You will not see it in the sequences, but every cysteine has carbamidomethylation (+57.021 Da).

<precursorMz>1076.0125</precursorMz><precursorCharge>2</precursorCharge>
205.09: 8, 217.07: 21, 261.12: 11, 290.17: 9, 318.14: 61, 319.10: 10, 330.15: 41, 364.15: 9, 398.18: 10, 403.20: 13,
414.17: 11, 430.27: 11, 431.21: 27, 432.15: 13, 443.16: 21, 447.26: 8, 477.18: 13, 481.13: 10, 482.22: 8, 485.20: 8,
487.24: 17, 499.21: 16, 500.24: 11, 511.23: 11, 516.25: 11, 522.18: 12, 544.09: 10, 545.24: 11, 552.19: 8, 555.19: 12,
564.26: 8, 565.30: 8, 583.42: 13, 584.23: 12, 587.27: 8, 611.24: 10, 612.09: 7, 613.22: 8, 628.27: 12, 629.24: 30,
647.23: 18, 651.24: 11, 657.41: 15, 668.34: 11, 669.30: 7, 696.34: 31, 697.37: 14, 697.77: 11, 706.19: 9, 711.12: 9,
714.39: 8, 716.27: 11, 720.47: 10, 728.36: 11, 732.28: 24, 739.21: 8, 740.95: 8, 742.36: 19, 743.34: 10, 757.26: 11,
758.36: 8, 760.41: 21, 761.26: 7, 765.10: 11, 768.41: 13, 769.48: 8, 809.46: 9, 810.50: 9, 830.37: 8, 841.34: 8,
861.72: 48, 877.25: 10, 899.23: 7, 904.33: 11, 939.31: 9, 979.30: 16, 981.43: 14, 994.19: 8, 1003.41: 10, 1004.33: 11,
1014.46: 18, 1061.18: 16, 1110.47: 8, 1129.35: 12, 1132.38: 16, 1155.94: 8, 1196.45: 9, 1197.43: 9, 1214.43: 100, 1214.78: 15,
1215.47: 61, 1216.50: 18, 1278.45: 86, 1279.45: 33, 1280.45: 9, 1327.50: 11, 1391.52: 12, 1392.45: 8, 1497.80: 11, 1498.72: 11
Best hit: SELIM(ox)GLIPAESNEEM(ox)VEK, 0.99
Elemental formula: C90H151N21O35S2
Monoisotopic mass: 2150.0123 Da
Bond coverage: 10 of 18
Protein match: Phosphonate ABC transporter, periplasmic phosphonate-binding protein (Tery_4993, Q10V17)
Position in protein: 41-59
Observed mass: 2150.010 Da
Interpreted peaks: {"y4+": 522.18, "y5+": 651.24, "y8+": 981.43, "y9+": 1110.47, "y11+": 1278.45, "y12+": 1391.52, "y12++": 696.34, "b2+": 217.07, "b3+": 330.15, "b4+": 443.16, "b6+": 647.23, "b7+": 760.41, "b6-H2O+": 629.24, "b7-H2O+": 742.36, "a7+": 732.28, "b7-H2O+ isotope": 743.34, "b7+ isotope": 761.26, "y11+ isotope": 1279.45, "y12+ isotope": 1392.45}

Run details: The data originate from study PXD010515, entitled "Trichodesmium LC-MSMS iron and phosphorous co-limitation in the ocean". Sampled organism(s): Trichodesmium erythraeum IMS101. Recorded for this sample: strain: IMS101. Cleaved with trypsin. Instrument = Orbitrap Fusion. MS2 resolution: low (0.5 m/z tolerance).